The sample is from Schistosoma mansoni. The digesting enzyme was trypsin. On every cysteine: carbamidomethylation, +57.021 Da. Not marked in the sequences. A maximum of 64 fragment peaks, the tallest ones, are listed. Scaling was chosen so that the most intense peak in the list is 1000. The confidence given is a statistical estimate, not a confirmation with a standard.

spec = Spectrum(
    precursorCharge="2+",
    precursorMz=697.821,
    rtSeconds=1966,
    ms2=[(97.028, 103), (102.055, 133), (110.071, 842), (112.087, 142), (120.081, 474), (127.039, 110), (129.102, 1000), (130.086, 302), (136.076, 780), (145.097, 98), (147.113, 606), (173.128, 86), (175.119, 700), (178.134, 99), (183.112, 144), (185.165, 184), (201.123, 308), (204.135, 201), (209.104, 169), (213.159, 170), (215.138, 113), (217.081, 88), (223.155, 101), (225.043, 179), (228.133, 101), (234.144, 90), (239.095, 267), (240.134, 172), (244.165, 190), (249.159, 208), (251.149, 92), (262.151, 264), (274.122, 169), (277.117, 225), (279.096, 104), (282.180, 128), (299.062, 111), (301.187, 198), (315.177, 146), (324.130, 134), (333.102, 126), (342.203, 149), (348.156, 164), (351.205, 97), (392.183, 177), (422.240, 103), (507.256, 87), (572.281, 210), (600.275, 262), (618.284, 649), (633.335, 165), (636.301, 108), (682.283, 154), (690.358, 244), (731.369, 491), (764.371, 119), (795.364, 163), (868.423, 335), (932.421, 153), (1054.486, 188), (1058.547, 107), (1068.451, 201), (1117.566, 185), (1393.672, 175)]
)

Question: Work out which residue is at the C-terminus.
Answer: Arginine, R.

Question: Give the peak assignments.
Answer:
- y1 +R, 175.119
- y2 +S, 262.151
- y6, 682.283
- y7 +I, 795.364
- y8 +H, 932.421
- b3 +LYD, 392.183
- b5 +AH, 600.275
- y6-CH4SO, 618.284
- y7-CH4SO, 731.369
- y8-CH4SO, 868.423
- y10-CH4SO, 1054.486
- a2, 249.159
- a5, 572.281
- DAH internal, 324.130
- ISM[Oxidation] internal, 348.156
- immonium E, 102.055
- immonium H, 110.071
- immonium R-NH3, 112.087
- immonium Y, 136.076

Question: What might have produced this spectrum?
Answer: LYDAHISM[Oxidation]GESR (0.99)